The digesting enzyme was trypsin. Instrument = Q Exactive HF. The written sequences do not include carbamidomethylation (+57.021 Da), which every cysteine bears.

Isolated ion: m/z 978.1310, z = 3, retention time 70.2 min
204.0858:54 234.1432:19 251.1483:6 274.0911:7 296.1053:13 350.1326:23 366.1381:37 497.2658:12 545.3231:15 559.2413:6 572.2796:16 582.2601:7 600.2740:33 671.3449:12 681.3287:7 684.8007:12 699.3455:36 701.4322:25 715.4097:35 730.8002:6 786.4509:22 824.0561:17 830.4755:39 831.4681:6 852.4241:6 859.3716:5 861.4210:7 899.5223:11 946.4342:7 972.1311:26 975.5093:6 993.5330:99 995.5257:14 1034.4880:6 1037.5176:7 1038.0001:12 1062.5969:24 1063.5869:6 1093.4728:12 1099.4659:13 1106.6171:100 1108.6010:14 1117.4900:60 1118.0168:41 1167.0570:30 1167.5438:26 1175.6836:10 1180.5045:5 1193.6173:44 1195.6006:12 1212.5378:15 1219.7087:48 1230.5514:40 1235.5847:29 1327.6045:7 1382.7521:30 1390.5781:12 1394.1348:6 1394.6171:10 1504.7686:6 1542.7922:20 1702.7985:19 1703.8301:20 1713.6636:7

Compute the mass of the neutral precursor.
By the relation M = (m/z − 1.00728) × 3, M is 2931.371 Da.

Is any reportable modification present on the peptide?
Negative.

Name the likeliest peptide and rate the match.
EGYLHVCSNGLCCYLLYERPTLSK
Match confidence: 99%

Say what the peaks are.
y2 at 234.1432, y5 at 545.3231, y6 at 701.4322, y7 at 830.4755, y8 at 993.5330, y8²⁺ at 497.2658, y9 at 1106.6171, y10 at 1219.7087, y11 at 1382.7521, y12 at 1542.7922, y13 at 1702.7985, y17²⁺ at 1037.5176, y19²⁺ at 1167.0570, y20²⁺ at 1235.5847, b3 at 350.1326, b5 at 600.2740, b6 at 699.3455, b7 at 859.3716, b10 at 1117.4900, b10²⁺ at 559.2413, b11 at 1230.5514, b12 at 1390.5781, b14 at 1713.6636, y8-H2O at 975.5093, b5-H2O at 582.2601, b6-H2O at 681.3287, b10-H2O at 1099.4659, b11-H2O at 1212.5378, a5 at 572.2796, a6 at 671.3449, prec-H2O³⁺ at 972.1311, internal LH at 251.1483

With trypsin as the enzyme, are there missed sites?
No missed cleavages.

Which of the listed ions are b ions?
b3, b5, b6, b7, b10, b11, b12 and b14.

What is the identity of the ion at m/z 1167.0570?
m/z: 1167.0570 | Ion: y19²⁺ | Description: the last 19 residues (VCSNGLCCYLLYERPTLSK), charge 2+